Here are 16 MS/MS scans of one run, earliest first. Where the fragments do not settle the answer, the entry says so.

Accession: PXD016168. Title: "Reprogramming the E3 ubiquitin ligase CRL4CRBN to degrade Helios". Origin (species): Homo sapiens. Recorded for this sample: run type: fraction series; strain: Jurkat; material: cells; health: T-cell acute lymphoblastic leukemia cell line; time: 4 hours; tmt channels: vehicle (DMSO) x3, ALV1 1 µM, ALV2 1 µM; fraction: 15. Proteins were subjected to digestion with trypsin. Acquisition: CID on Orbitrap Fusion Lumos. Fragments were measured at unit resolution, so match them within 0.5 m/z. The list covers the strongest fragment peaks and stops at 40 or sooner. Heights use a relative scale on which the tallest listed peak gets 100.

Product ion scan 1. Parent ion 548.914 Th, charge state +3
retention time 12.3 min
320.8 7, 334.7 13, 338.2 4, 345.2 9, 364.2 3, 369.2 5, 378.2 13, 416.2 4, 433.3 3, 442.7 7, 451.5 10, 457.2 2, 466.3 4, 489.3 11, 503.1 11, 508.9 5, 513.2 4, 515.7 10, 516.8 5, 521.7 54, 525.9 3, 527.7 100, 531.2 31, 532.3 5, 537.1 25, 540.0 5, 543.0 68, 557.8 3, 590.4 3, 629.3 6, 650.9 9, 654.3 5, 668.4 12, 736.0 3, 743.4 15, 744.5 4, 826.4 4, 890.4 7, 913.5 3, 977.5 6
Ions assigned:
* 338.2 = y2 +YR
* 466.3 = y3 +Q
* 629.3 = y4 +Y
* 743.4 = y5 +N
* 890.4 = y6 +M[Oxidation]
* 977.5 = y7 +S
* 489.3 = y7++
* 557.8 = y8++ +H
* 650.9 = y10++ +AD
* 345.2 = b1 +[TMT6plex]-N[Deamidated]
* 416.2 = b2 +A
* 531.2 = b3 +D
* 668.4 = b4 +H
* 334.7 = b4++
* 378.2 = b5++ +S
* 451.5 = b6++ +M[Oxidation]
* 508.9 = b7++ +N
* 590.4 = b8++ +Y
* 654.3 = b9++ +Q
* 736.0 = b10++ +Y
* 513.2 = b3-H2O
* 369.2 = b5-H2O++
* 442.7 = b6-H2O++
* 543.0 = prec-H2O+++
* 532.3 = b3 isotope
* 744.5 = y5 isotope
Best match: [TMT6plex]-N[Deamidated]ADHSM[Oxidation]NYQYR
Estimated probability: 99%

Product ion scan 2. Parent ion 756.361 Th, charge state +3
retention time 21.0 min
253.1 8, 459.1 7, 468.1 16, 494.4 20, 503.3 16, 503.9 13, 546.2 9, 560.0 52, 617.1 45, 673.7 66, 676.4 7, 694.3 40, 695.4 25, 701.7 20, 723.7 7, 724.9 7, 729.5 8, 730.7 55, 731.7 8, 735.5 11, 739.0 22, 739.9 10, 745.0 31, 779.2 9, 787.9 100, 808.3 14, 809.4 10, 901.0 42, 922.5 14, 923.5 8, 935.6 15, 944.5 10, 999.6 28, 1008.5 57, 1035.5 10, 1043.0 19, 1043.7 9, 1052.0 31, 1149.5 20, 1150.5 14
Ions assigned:
* 253.1 = y2 +SM[Oxidation]
* 468.1 = y4 +SQ
* 694.3 = y6 +PE
* 808.3 = y7 +N
* 922.5 = y8 +N
* 1035.5 = y9 +L
* 1149.5 = y10 +N
* 503.3 = b7++
* 560.0 = b8++ +I
* 617.1 = b9++ +N
* 673.7 = b10++ +L
* 730.7 = b11++ +N
* 787.9 = b12++ +N
* 901.0 = b14++ +PE
* 1008.5 = b16++ +SQ
* 701.7 = b17+++ +S
* 676.4 = y6-H2O
* 923.5 = y8 isotope
* 1150.5 = y10 isotope
Best match: [TMT6plex]-HHNQSTAINLNNPESQSM[Oxidation]
Estimated probability: 99%

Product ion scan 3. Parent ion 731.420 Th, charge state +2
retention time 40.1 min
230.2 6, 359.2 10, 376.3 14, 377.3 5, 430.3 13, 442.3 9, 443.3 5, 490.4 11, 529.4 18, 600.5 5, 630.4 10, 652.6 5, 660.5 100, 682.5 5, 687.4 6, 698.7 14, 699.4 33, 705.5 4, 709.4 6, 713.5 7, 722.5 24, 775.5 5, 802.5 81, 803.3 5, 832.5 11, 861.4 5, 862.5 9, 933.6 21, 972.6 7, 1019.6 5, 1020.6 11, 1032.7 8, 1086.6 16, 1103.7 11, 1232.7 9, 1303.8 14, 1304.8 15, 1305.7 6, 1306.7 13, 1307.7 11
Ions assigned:
* 376.3 = y1 +K[TMT6plex]
* 490.4 = y3 +GG
* 660.5 = y5 +GI
* 775.5 = y6 +N[Deamidated]
* 832.5 = y7 +G
* 933.6 = y8 +T
* 1032.7 = y9 +V
* 1103.7 = y10 +A
* 359.2 = b1 +[TMT6plex]-E
* 430.3 = b2 +A
* 529.4 = b3 +V
* 630.4 = b4 +T
* 687.4 = b5 +G
* 802.5 = b6 +N[Deamidated]
* 972.6 = b8 +GI
* 1086.6 = b10 +GG
* 722.5 = prec-H2O++
* 377.3 = y1 isotope
Best match: [TMT6plex]-EAVTGN[Deamidated]GIGGK[TMT6plex]
Estimated probability: 99%

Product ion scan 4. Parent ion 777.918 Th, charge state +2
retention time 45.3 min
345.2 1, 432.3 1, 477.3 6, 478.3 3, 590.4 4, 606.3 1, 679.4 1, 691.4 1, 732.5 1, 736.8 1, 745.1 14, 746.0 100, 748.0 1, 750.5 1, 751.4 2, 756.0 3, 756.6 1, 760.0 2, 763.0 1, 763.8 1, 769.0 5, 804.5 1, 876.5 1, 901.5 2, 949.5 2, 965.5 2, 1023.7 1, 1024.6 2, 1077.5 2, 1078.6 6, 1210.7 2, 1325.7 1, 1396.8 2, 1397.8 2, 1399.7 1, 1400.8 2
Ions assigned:
* 477.3 = y2 +TK[TMT6plex]
* 679.4 = y4 +SD
* 804.5 = b5
* 1077.5 = b8 +ASD
Best match: [TMT6plex]-DSVC[Carbamidomethyl]LASDTK[TMT6plex] picked at isotope +1
Estimated probability: 90%

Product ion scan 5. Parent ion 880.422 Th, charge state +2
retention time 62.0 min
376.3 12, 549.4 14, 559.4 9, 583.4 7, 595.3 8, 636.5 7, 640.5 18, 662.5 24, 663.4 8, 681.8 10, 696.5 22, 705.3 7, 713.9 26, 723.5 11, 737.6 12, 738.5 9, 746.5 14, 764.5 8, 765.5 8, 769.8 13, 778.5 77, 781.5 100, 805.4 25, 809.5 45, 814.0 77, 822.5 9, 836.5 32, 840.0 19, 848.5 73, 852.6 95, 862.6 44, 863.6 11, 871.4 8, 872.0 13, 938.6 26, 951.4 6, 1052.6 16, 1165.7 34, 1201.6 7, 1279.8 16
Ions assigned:
* 595.3 = y5
* 822.5 = y7 +NL
* 951.4 = y8 +E
* 1201.6 = y10 +HI
* 559.4 = b3 +[TMT6plex]-SEL
* 696.5 = b4 +H
* 809.5 = b5 +I
* 938.6 = b6 +E
* 1052.6 = b7 +N
* 1165.7 = b8 +L
* 583.4 = b8++
* 1279.8 = b9 +N
* 640.5 = b9++
* 778.5 = b11++ +M[Oxidation]E
* 814.0 = b12++ +A
* 805.4 = y7-NH3
* 781.5 = a5
* 871.4 = prec-H2O++
Best match: [TMT6plex]-SELHIENLNM[Oxidation]EAD
Estimated probability: 99%

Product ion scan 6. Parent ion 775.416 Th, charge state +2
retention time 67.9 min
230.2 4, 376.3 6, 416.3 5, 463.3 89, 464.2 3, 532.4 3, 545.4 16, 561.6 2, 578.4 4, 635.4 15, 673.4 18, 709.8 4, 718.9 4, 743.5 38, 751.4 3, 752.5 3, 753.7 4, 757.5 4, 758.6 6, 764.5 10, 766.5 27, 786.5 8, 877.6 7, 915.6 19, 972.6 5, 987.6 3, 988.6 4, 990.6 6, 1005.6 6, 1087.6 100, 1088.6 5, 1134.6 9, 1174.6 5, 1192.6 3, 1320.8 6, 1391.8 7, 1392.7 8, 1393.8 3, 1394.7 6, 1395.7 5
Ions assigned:
* 376.3 = y1 +K[TMT6plex]
* 463.3 = y2 +S
* 578.4 = y3 +N[Deamidated]
* 635.4 = y4 +G
* 764.5 = y5 +E
* 877.6 = y6 +I
* 1005.6 = y7 +Q
* 1134.6 = y8 +E
* 416.3 = b1 +[TMT6plex]-W
* 545.4 = b2 +E
* 673.4 = b3 +Q
* 786.5 = b4 +I
* 915.6 = b5 +E
* 972.6 = b6 +G
* 1087.6 = b7 +N[Deamidated]
* 1174.6 = b8 +S
* 987.6 = y7-H2O
* 988.6 = y7-NH3
* 766.5 = prec-H2O++
* 464.2 = y2 isotope
* 1088.6 = b7 isotope
Best match: [TMT6plex]-WEQIEGN[Deamidated]SK[TMT6plex]
Estimated probability: 99%

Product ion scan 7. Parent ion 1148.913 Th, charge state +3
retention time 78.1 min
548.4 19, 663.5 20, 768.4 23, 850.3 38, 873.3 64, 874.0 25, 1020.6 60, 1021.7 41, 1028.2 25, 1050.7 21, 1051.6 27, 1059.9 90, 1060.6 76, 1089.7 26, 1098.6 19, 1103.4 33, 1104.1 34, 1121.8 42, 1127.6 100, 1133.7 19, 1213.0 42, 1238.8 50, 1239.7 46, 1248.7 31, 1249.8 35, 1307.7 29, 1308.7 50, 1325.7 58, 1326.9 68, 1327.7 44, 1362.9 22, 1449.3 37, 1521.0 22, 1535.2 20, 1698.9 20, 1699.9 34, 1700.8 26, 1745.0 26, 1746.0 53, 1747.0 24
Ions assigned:
* 548.4 = y3 +TAK[TMT6plex]
* 663.5 = y4 +D
* 1020.6 = y7 +TQQ
* 1133.7 = y8 +I
* 1248.7 = y9 +D
* 1745.0 = y14
* 873.3 = y14++
* 1059.9 = y17++ +PM[Oxidation]E
* 1103.4 = y18++ +S
* 768.4 = b5
* 1238.8 = b10
* 1325.7 = b11 +S
* 1698.9 = b14 +PM[Oxidation]E
* 850.3 = b14++
* 1326.9 = b23++
* 1050.7 = y17-H2O++
* 1307.7 = b11-H2O
* 1308.7 = b11-NH3
* 1021.7 = y7 isotope
* 1239.7 = b10 isotope
Best match: [TMT6plex]-TSNHVGNGEISPM[Oxidation]EPQGTLDITQQDTAK[TMT6plex] picked at isotope +2
Estimated probability: 75%
Alternatives: [TMT6plex]-TSNHVGN[Deamidated]GEISPM[Oxidation]EPQGTLDITQQDTAK[TMT6plex] picked at isotope +1, 5%; [TMT6plex]-TSNHVGNGEISPM[Oxidation]EPQ[Deamidated]GTLDITQQDTAK[TMT6plex] picked at isotope +1, 5%; other, 15%
The extra dalton could be deamidation or an isotope peak.

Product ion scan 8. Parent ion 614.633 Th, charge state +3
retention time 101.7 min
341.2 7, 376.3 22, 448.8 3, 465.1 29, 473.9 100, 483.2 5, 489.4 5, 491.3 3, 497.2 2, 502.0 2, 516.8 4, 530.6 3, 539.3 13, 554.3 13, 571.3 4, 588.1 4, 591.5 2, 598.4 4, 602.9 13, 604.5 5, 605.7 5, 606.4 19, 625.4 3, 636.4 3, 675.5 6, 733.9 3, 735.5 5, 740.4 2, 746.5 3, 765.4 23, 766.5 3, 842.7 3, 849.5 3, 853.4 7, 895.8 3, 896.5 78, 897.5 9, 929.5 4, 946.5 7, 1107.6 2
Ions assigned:
* 376.3 = y1 +K[TMT6plex]
* 491.3 = y2 +D
* 606.4 = y3 +N[Deamidated]
* 735.5 = y4 +E
* 849.5 = y5 +N
* 946.5 = y6 +P
* 473.9 = y6++
* 539.3 = y7++ +M
* 489.4 = b2 +[TMT6plex]-C[Carbamidomethyl]V
* 636.4 = b3 +F
* 765.4 = b4 +E
* 896.5 = b5 +M
* 448.8 = b5++
* 1107.6 = b7 +PN
* 554.3 = b7++
* 733.9 = b10++ +EN[Deamidated]D
* 929.5 = y6-NH3
* 465.1 = y6-H2O++
* 766.5 = b4 isotope
* 897.5 = b5 isotope
Best match: [TMT6plex]-C[Carbamidomethyl]VFEMPNEN[Deamidated]DK[TMT6plex]
Estimated probability: 95%

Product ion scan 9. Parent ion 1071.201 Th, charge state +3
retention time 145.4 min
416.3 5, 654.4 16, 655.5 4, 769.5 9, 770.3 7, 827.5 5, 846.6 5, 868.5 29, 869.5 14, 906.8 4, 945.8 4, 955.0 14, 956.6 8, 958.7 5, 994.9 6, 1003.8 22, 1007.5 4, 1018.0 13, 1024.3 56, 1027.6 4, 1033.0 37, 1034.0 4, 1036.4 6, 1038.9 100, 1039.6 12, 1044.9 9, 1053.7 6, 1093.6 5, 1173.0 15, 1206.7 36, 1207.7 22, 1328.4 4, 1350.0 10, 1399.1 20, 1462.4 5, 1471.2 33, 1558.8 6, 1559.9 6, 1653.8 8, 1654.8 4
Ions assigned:
* 654.4 = y5
* 1653.8 = y14
* 827.5 = y14++
* 955.0 = y17++ +PSA
* 1003.8 = y18++ +P
* 1399.1 = y26++
* 416.3 = b1 +[TMT6plex]-W
* 769.5 = b5
* 868.5 = b6 +V
* 1093.6 = b8 +PQ
* 1206.7 = b9 +L
* 1558.8 = b13
* 1328.4 = b23++
* 1471.2 = b25++ +ER
* 1173.0 = y21++ or y22-H3PO4++
* 1350.0 = y25++ or y26-H3PO4++
* 1038.9 = prec-H3PO4+++
* 655.5 = y5 isotope
* 869.5 = b6 isotope
* 1207.7 = b9 isotope
* 1559.9 = b13 isotope
* 1654.8 = y14 isotope
Best match: [TMT6plex]-WPQGAVPQLPPSAPATSEMTTT[Phospho]PERPR
Estimated probability: 50%
Alternatives: [TMT6plex]-WPQGAVPQLPPSAPATS[Phospho]EMTTTPERPR, 15%; [TMT6plex]-WPQGAVPQLPPSAPATSEMT[Phospho]TTPERPR, 5%; [TMT6plex]-WPQGAVPQLPPSAPATSEMTT[Phospho]TPERPR, 5%; other, 25%
The site of the modification is ambiguous.

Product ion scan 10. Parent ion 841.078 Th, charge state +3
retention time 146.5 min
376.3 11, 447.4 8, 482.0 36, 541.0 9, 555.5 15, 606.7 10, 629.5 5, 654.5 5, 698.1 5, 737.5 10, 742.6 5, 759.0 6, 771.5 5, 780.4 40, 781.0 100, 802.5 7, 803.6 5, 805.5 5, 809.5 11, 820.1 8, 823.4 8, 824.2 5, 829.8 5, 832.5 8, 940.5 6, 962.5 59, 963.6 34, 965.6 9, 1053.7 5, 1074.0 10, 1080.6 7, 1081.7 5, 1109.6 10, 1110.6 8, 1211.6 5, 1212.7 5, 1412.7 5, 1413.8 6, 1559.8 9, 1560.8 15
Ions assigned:
* 376.3 = y1 +K[TMT6plex]
* 447.4 = y2 +A
* 962.5 = y6
* 482.0 = y6++
* 1109.6 = y7 +F
* 555.5 = y7++
* 802.5 = b5
* 965.6 = b6 +Y
* 1080.6 = b7 +D
* 541.0 = b7++
* 1211.6 = b8 +M
* 606.7 = b8++
* 1412.7 = b10 +SN
* 1559.8 = b11 +F
* 780.4 = b11++
* 698.1 = b10-H2O++
* 771.5 = b11-H2O++
* 820.1 = b12-H2O++
* 963.6 = y6 isotope
* 1081.7 = b7 isotope
* 1110.6 = y7 isotope
Best match: [TMT6plex]-IAPQYYDMSNFPQ[Deamidated]C[Carbamidomethyl]EAK[TMT6plex]
Estimated probability: 80%
Alternatives: other, 20%

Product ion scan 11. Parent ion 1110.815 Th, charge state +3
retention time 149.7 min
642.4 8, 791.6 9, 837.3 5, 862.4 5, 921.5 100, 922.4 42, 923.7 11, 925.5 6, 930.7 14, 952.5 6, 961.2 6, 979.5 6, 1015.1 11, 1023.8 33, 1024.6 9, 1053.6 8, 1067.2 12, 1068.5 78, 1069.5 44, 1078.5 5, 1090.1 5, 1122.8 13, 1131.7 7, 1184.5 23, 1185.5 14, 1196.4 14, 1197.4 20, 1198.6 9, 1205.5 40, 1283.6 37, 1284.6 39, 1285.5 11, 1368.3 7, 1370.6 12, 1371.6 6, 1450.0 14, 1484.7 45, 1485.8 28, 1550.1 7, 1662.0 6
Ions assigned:
* 921.5 = y8
* 1068.5 = y9 +F
* 1197.4 = y10 +E
* 1284.6 = y11 +S
* 952.5 = b7
* 1053.6 = b8 +T
* 1184.5 = b9 +M
* 1283.6 = b10 +V
* 642.4 = b10++
* 1370.6 = b11 +S
* 1484.7 = b12 +N
* 791.6 = b13++ +P
* 930.7 = b15++ +MF
* 1067.2 = b18++ +DAS
* 1131.7 = b19++ +E
* 1205.5 = b20++ +F
* 1368.3 = b23++ +PDN
* 1450.0 = b24++ +Y
* 1196.4 = b20-H2O++
* 1023.8 = b17++ or y18++
* 922.4 = y8 isotope
* 1069.5 = y9 isotope
* 1185.5 = b9 isotope
* 1198.6 = y10 isotope
* 1285.5 = y11 isotope
* 1371.6 = b11 isotope
* 1485.8 = b12 isotope
Best match: [TMT6plex]-GSQM[Oxidation]STDTMVSNPMFDASEFPDNYEAGR picked at isotope +1
Estimated probability: 75%
Alternatives: [TMT6plex]-GSQM[Oxidation]STDTMVSN[Deamidated]PMFDASEFPDNYEAGR, 10%; other, 15%
The extra dalton could be deamidation or an isotope peak.

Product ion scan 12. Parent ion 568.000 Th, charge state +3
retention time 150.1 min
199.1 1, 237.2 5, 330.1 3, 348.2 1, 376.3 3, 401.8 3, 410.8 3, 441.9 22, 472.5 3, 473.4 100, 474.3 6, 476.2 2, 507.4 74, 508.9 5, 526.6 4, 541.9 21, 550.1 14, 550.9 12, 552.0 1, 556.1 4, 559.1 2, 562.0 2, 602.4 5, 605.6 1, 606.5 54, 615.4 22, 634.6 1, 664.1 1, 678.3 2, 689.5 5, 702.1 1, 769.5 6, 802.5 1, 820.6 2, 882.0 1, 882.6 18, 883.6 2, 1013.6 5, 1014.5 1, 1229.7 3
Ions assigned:
* 376.3 = y1 +K[TMT6plex]
* 473.4 = y2 +P
* 237.2 = y2++
* 602.4 = y3 +E
* 689.5 = y4 +S
* 820.6 = y5 +M
* 410.8 = y5++
* 769.5 = b5
* 882.6 = b6 +L
* 441.9 = b6++
* 1013.6 = b7 +M
* 507.4 = b7++
* 1229.7 = b9 +SE
* 615.4 = b9++
* 401.8 = y5-H2O++
* 541.9 = b8-H2O++
* 606.5 = b9-H2O++
* 562.0 = prec-H2O+++
* 474.3 = y2 isotope
* 883.6 = b6 isotope
* 1014.5 = b7 isotope
Best match: [TMT6plex]-TLDPLLMSEPK[TMT6plex]
Estimated probability: 99%

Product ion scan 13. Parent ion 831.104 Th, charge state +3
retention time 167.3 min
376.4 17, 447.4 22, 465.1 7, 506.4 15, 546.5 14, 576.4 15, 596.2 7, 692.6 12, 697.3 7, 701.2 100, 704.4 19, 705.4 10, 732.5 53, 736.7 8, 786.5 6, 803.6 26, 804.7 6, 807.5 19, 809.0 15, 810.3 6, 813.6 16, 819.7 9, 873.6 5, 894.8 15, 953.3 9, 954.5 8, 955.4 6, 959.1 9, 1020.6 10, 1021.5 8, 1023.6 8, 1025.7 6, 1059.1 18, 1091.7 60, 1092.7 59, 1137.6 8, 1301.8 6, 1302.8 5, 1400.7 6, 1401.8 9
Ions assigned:
* 376.4 = y1 +K[TMT6plex]
* 447.4 = y2 +A
* 576.4 = y3 +E
* 704.4 = y5 +GA
* 596.2 = y9++
* 1400.7 = y11 +PI
* 701.2 = y11++
* 736.7 = y12++ +A
* 810.3 = y13++ +F
* 873.6 = b6
* 1020.6 = b7 +F
* 1091.7 = b8 +A
* 546.5 = b8++
* 1301.8 = b10 +PI
* 894.8 = b14++
* 705.4 = y5 isotope
* 1302.8 = b10 isotope
Best match: [TMT6plex]-ALALN[Deamidated]C[Carbamidomethyl]FAPINDQEGAEAK[TMT6plex]
Estimated probability: 85%
Alternatives: other, 15%

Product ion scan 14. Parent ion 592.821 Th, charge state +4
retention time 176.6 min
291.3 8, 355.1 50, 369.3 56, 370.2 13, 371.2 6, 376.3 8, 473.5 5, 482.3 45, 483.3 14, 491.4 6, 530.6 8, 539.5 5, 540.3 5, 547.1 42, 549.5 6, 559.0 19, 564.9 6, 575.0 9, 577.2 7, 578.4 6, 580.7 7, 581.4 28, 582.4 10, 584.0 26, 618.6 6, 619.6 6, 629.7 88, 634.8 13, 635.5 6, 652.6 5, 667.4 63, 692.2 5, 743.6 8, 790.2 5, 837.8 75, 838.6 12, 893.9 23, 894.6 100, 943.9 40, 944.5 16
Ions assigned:
* 369.3 = y3 +PPR
* 482.3 = y4 +L
* 581.4 = y5 +V
* 291.3 = y5++
* 376.3 = y7++ +GL
* 743.6 = b12++
* 837.8 = b14++ +MG
* 893.9 = b15++ +L
* 943.9 = b16++ +V
* 473.5 = a3
* 370.2 = y3 isotope
Best match: [TMT6plex]-TIGVMTMVHGDNMGLVLPPR picked at isotope +1
Estimated probability: 50%
Alternatives: other, 50%

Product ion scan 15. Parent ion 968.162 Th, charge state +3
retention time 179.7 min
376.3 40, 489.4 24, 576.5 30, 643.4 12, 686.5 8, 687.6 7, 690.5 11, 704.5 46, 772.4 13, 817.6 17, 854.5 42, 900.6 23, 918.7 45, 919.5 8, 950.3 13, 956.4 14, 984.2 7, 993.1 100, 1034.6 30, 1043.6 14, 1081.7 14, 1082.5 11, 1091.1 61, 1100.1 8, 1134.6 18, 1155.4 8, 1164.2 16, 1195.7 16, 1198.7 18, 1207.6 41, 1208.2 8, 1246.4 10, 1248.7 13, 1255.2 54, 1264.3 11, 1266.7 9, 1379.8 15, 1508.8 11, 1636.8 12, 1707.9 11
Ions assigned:
* 376.3 = y1 +K[TMT6plex]
* 489.4 = y2 +L
* 576.5 = y3 +S
* 704.5 = y4 +Q
* 817.6 = y5 +I
* 918.7 = y6 +T
* 1081.7 = y7 +Y
* 1195.7 = y8 +N
* 1266.7 = y9 +A
* 643.4 = b4
* 772.4 = b5 +Q[Deamidated]
* 900.6 = b6 +Q
* 1134.6 = b8 +SF
* 1248.7 = b9 +N
* 1379.8 = b10 +M
* 690.5 = b10++
* 1508.8 = b11 +E
* 1636.8 = b12 +Q
* 1707.9 = b13 +A
* 854.5 = b13++
* 993.1 = b15++ +NY
* 1043.6 = b16++ +T
* 1100.1 = b17++ +I
* 1164.2 = b18++ +Q
* 1207.6 = b19++ +S
* 1264.3 = b20++ +L
* 686.5 = y4-H2O
* 984.2 = b15-H2O++
* 1034.6 = b16-H2O++
* 1091.1 = b17-H2O++
* 1198.7 = b19-H2O++
* 1255.2 = b20-H2O++
* 919.5 = y6 isotope
* 1082.5 = y7 isotope
Best match: [TMT6plex]-DNLAQ[Deamidated]QSFNMEQANYTIQSLK[TMT6plex]
Estimated probability: 60%
Alternatives: [TMT6plex]-DN[Deamidated]LAQQSFNMEQANYTIQSLK[TMT6plex], 30%; [TMT6plex]-DNLAQQ[Deamidated]SFNMEQANYTIQSLK[TMT6plex], 5%
The site of the modification is ambiguous.

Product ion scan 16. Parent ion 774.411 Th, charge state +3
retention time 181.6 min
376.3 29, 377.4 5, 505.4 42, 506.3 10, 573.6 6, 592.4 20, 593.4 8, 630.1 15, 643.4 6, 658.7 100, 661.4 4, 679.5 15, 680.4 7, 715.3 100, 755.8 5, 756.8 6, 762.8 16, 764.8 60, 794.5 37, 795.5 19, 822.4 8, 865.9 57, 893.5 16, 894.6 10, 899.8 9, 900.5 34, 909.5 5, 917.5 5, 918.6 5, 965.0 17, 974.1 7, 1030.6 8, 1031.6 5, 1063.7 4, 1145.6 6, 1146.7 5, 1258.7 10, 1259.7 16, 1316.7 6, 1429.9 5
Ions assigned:
* 376.3 = y1 +K[TMT6plex]
* 505.4 = y2 +E
* 592.4 = y3 +S
* 679.5 = y4 +S
* 794.5 = y5 +D
* 893.5 = y6 +V
* 1063.7 = y8 +GL
* 917.5 = b7
* 1030.6 = b8 +L
* 1145.6 = b9 +D
* 573.6 = b9++
* 1258.7 = b10 +L
* 630.1 = b10++
* 658.7 = b11++ +G
* 715.3 = b12++ +L
* 764.8 = b13++ +V
* 822.4 = b14++ +D
* 661.4 = y4-H2O
* 965.0 = b17-H2O++ or b17-NH3++
* 377.4 = y1 isotope
* 506.3 = y2 isotope
* 593.4 = y3 isotope
* 680.4 = y4 isotope
* 795.5 = y5 isotope
* 894.6 = y6 isotope
* 1031.6 = b8 isotope
* 1146.7 = b9 isotope
Best match: [TMT6plex]-EN[Deamidated]GADSILDLGLVDSSEK[TMT6plex]
Estimated probability: 90%